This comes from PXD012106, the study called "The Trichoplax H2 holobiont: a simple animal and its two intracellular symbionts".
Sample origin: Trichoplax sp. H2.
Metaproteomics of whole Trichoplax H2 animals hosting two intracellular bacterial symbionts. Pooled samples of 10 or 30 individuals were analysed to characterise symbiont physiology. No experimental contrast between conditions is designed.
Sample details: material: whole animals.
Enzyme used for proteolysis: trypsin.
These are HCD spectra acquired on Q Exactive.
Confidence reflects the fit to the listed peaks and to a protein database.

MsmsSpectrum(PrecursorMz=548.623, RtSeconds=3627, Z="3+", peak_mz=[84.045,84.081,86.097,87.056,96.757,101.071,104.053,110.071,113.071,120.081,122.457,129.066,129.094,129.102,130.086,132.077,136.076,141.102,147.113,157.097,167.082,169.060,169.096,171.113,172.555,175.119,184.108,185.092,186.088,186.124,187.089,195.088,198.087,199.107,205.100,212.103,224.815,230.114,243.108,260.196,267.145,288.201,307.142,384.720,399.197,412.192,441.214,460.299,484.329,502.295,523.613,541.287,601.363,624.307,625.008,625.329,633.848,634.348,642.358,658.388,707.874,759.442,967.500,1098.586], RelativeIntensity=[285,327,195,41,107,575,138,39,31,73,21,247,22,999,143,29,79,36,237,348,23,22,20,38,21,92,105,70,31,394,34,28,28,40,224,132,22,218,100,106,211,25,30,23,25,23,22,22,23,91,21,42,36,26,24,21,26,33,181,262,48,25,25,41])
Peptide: GATMGKPTNQGVNQLK
Est. probability: 99%
Competing matches: n/a
Bonds covered: 9 of 15; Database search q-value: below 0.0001; From protein: Ribosomal protein L15 (TRIADDRAFT_63178, B3RL34); Residues: 78-93; Order not fixed by the main ion series: G1-A2, G5-K6, P7-Q10, N13-Q14
Annotation: 147.11 (y1), 260.20 (y2), 502.30 (y4), 601.36 (y5), 658.39 (y6), 1098.59 (y10), 642.36 (y12 2+), 707.87 (y13 2+), 129.07 (b2), 230.11 (b3), 129.10 (y1-H2O), 130.09 (y1-NH3), 541.29 (y10-NH3 2+), 633.85 (y12-NH3 2+), 212.10 (b3-H2O), 101.07 (a2), 399.20 (internal-NQGV), 84.05 (imm. Q-NH3), 84.08 (imm. K-NH3), 86.10 (imm. L/I), 87.06 (imm. N), 104.05 (imm. M), 634.35 (y12-NH3 2+ M+1)